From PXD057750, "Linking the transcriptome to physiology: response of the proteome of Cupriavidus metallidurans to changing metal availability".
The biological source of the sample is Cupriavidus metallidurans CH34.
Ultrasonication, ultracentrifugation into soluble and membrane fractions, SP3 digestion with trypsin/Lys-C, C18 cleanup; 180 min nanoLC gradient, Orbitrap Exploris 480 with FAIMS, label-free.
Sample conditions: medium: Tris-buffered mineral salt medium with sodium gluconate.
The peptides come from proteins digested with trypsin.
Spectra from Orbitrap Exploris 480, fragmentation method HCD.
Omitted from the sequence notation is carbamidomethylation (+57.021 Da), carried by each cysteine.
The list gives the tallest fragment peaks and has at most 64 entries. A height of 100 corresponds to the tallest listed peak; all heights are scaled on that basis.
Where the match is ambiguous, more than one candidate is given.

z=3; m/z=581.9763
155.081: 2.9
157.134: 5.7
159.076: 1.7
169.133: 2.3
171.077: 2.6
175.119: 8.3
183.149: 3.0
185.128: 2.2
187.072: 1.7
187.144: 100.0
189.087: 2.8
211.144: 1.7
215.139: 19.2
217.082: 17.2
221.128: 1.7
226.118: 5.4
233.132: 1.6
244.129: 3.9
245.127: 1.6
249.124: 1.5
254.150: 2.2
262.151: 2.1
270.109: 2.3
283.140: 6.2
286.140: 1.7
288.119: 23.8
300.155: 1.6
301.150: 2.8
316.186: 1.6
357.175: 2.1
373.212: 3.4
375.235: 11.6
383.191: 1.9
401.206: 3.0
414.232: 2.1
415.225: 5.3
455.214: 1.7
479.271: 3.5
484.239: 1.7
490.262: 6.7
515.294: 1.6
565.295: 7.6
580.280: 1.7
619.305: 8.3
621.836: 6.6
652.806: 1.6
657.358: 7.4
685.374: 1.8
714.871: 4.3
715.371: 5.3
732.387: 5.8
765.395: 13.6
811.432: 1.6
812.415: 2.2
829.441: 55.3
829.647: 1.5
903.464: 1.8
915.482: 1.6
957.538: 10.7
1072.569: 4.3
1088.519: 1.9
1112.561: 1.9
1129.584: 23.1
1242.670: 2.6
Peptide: TLTDAIGDKPIEDLSR - near certain
Formula: C74H126N20O28 | Precursor error: +1.2 ppm | Explained intensity: 90% | Bonds covered: 14 of 15 | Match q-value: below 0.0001 | Measured neutral mass: 1742.907 Da | Order taken from the database: T1-L2
What each peak is:
155.081: 2.9 "?"
157.134: 5.7 "internal AI-28"
159.076: 1.7 "internal DA-28"
169.133: 2.3 "?"
171.077: 2.6 "?"
175.119: 8.3 "y1"
183.149: 3.0 "internal PI-28"
185.128: 2.2 "internal AI"
187.072: 1.7 "internal DA"
187.144: 100.0 "a2"
189.087: 2.8 "internal TD-28"
211.144: 1.7 "internal PI"
215.139: 19.2 "b2"
217.082: 17.2 "internal TD"
221.128: 1.7 "?"
226.118: 5.4 "?"
233.132: 1.6 "?"
244.129: 3.9 "internal DK"
245.127: 1.6 "y2-17"
249.124: 1.5 "?"
254.150: 2.2 "?"
262.151: 2.1 "y2"
270.109: 2.3 "internal TDA-18"
283.140: 6.2 "?"
286.140: 1.7 "internal IGD"
288.119: 23.8 "internal TDA"
300.155: 1.6 "internal DAI"
301.150: 2.8 "y5-18(2+)"
316.186: 1.6 "b3"
357.175: 2.1 "internal DAIG"
373.212: 3.4 "?"
375.235: 11.6 "y3"
383.191: 1.9 "?"
401.206: 3.0 "internal LTDA"
414.232: 2.1 "internal IGDK"
415.225: 5.3 "y7(2+)"
455.214: 1.7 "internal PIED"
479.271: 3.5 "y8(2+)"
484.239: 1.7 "b5-18"
490.262: 6.7 "y4"
515.294: 1.6 "?"
565.295: 7.6 "y10(2+)"
580.280: 1.7 "?"
619.305: 8.3 "y5"
621.836: 6.6 "y11(2+)"
652.806: 1.6 "?"
657.358: 7.4 "y12(2+)"
685.374: 1.8 "?"
714.871: 4.3 "y13(2+)"
715.371: 5.3 "y13(2+) 13C"
732.387: 5.8 "y6"
765.395: 13.6 "y14(2+)"
811.432: 1.6 "y7-18"
812.415: 2.2 "y7-17"
829.441: 55.3 "y7"
829.647: 1.5 "?"
903.464: 1.8 "?"
915.482: 1.6 "b9"
957.538: 10.7 "y8"
1072.569: 4.3 "y9"
1088.519: 1.9 "?"
1112.561: 1.9 "y10-17"
1129.584: 23.1 "y10"
1242.670: 2.6 "y11"